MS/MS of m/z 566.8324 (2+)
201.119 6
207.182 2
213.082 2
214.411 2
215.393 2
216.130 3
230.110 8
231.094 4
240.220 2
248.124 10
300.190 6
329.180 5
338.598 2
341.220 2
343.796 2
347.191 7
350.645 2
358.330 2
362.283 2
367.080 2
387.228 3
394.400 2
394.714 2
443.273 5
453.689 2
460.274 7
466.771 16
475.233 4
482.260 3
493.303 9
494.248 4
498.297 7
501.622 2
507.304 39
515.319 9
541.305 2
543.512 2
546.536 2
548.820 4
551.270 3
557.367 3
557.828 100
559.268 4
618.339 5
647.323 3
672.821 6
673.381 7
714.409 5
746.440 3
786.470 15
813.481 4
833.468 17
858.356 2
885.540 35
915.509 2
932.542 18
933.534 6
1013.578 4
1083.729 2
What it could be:
- SLVSKGTLVQT	almost certain, 99%
PTMs: none; Calculated mass: 1131.6499 Da; Cleavages seen: 8 of 10; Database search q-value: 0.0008
Assigned peaks: 248.124 y2; 347.191 y3; 460.274 y4; 618.339 y6; 746.440 y7; 833.468 y8; 932.542 y9; 466.771 y9++; 300.190 b3; 387.228 b4; 515.319 b5; 673.381 b7; 786.470 b8; 885.540 b9; 443.273 b9++; 507.304 b10++; 230.110 y2-H2O; 231.094 y2-NH3; 329.180 y3-H2O; 915.509 y9-NH3; 498.297 b5-NH3; 557.828 p-H2O++; 341.220 LVQ internal

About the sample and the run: organism=Homo sapiens. Recorded for this sample: material: peripheral blood mononuclear cells; clinical group: acute myeloid leukemia; extract: HLA-bound peptides (immunoprecipitation). No protease step here; the peptides were measured undigested. The fragments were produced by CID.